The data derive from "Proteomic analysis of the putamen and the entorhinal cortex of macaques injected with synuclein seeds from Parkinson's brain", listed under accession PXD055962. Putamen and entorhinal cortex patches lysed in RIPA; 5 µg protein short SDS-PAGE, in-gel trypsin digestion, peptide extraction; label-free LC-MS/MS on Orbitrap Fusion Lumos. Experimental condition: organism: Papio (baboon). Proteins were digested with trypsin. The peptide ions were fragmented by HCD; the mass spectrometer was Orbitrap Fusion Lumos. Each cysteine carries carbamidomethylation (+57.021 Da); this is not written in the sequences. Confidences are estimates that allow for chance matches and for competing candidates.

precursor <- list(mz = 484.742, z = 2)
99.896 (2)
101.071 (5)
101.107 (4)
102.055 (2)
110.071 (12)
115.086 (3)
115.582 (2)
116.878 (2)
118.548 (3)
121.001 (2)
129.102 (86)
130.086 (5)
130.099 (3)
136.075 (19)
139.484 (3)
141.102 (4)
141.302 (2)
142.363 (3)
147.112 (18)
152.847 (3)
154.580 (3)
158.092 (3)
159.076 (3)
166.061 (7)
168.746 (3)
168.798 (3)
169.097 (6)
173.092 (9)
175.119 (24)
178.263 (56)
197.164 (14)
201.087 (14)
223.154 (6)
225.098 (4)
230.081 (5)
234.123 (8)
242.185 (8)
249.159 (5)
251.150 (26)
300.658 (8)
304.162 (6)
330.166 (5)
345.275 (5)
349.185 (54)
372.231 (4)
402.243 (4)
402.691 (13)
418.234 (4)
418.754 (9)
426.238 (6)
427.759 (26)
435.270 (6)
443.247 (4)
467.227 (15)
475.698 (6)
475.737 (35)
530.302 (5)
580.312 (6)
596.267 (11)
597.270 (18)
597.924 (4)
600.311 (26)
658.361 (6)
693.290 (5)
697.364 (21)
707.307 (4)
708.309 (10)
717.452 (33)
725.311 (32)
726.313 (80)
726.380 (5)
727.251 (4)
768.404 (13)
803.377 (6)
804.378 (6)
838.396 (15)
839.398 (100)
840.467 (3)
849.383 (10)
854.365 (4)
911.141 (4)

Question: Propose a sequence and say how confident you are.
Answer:
  AEAPPAGAER - confident

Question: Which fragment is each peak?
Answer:
175.119,y1
304.162,y2
600.311,y6
300.658,y6++
697.364,y7
349.185,y7++
768.404,y8
201.087,b2
158.092,y1-NH3
173.092,a2
475.737,parent-H2O++
102.055,immonium E
Probable co-eluting peptide: KLEEYER (2+), giving b2 242.185, y3 467.227, y4 596.267, y5 725.311, y6 838.396